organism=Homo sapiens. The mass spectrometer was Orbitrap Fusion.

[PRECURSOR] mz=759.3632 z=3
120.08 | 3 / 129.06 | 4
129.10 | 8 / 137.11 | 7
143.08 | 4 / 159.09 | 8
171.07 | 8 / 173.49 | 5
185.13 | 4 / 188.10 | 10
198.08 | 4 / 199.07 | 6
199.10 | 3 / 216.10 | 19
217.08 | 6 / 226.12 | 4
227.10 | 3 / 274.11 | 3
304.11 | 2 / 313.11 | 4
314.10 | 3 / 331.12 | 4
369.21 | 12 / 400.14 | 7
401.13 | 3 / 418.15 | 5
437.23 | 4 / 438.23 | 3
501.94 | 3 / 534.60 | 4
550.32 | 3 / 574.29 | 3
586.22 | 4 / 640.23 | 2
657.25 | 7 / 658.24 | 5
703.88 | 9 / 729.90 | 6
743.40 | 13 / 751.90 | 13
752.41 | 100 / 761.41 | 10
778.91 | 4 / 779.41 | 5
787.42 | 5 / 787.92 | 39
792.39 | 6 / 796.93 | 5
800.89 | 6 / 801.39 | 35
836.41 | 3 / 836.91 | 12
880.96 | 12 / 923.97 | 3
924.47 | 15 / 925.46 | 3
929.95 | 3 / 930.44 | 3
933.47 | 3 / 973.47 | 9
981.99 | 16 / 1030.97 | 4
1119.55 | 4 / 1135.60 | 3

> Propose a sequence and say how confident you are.
NTDSWAPPLEIVNHR(+10.01)S(+79.97)PSR(+10.01) (prob. 95%)

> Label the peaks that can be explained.
159.09 -> W immonium, 185.13 -> y1, 188.10 -> a2, 198.08 -> b2-H2O, 199.07 -> b2-NH3, 216.10 -> b2, 217.08 -> internal TD, 274.11 -> internal SW, 304.11 -> internal TDS, 313.11 -> b3-H2O, 314.10 -> b3-NH3, 331.12 -> b3, 369.21 -> y3, 400.14 -> b4-H2O, 401.13 -> b4-NH3, 418.15 -> b4, 437.23 -> internal PPLE, 438.23 -> y4-H3PO4, 550.32 -> internal PPLEI, 574.29 -> y9-H2O^2, 586.22 -> b5-H2O, 657.25 -> b6-H2O, 658.24 -> b6-NH3, 703.88 -> y12-H3PO4^2, 752.41 -> y13-H3PO4^2, 787.92 -> y14-H3PO4^2, 792.39 -> y13-H2O^2, 801.39 -> y13^2, 836.91 -> y14^2, 880.96 -> y15-H3PO4^2, 924.47 -> y16-H3PO4^2, 929.95 -> y15^2, 930.44 -> y15^2 isotope, 973.47 -> y16^2, 981.99 -> y17-H3PO4^2, 1030.97 -> y17^2

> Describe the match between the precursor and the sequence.
m/z calculated: 759.3623. Resulting error: +1.2 ppm.

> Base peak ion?
The peak at m/z 752.41 is y13-H3PO4^2: the last 13 residues (PPLEIVNHRSPSR), charge 2+ after loss of phosphoric acid.

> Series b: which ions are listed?
b2, b3 and b4.